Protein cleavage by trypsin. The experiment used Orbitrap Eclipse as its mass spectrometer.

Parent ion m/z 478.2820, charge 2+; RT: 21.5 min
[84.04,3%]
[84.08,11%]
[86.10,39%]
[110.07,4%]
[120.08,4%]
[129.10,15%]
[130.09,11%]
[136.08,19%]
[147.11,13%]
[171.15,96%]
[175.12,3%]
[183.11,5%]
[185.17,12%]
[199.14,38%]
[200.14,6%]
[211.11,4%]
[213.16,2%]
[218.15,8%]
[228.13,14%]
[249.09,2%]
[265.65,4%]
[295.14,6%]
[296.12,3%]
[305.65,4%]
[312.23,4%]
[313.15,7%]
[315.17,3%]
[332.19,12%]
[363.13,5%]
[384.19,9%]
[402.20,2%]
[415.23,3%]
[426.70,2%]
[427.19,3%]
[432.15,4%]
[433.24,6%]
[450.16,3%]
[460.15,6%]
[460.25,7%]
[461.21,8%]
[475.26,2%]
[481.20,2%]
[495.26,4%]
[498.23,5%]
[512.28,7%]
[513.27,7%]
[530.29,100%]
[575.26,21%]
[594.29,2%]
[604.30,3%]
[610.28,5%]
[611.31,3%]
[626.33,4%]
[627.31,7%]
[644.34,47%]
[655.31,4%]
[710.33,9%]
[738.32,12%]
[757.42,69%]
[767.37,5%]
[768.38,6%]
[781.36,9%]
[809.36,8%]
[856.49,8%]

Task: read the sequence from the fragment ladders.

For the precursor at m/z 478.2820 in charge state 2+, the neutral mass is 954.549 Da.

y series, read from the C-terminus, starting from water plus a proton (19.018):
y1 147.11: +128.09 = K
y2 218.15: +71.04 = A
y3 332.19: +114.04 = N
y4 433.24: +101.05 = T
y5 530.29: +97.05 = P
y6 644.34: +114.05 = N
y7 757.42: +113.08 = L/I
y8 856.49: +99.07 = V
What remains between the final y ion and the whole peptide (MH+)? 99.07 = V

b series, read from the N-terminus, beginning at a proton (1.007):
b2 199.14: +198.13 = a mass that would fit V + V
b3 312.23: +113.09 = L/I

The matched sequence, VVINPTNAK, has a theoretical mass of 954.550 Da. The steps do not tell L from I, so the letters chosen there are not shown by the ladders.

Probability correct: 0.99
Peaks accounted for: 84.08 is immonium K-NH3 | 86.10 is immonium L/I | 129.10 is y1-H2O | 130.09 is y1-NH3 | 147.11 is y1 | 171.15 is a2 | 185.17 is int VI-CO | 199.14 is b2 | 200.14 is y2-H2O | 213.16 is int VI | 218.15 is y2 | 228.13 is int IN | 265.65 is y5++ | 295.14 is int NPT-H2O | 312.23 is b3 | 313.15 is int NPT | 315.17 is y3-NH3 | 332.19 is y3 | 384.19 is int PTNA | 415.23 is y4-H2O | 427.19 is int NPTN | 433.24 is y4 | 512.28 is y5-H2O | 513.27 is y5-NH3 | 530.29 is y5 | 626.33 is y6-H2O | 627.31 is y6-NH3 | 644.34 is y6 | 757.42 is y7 | 856.49 is y8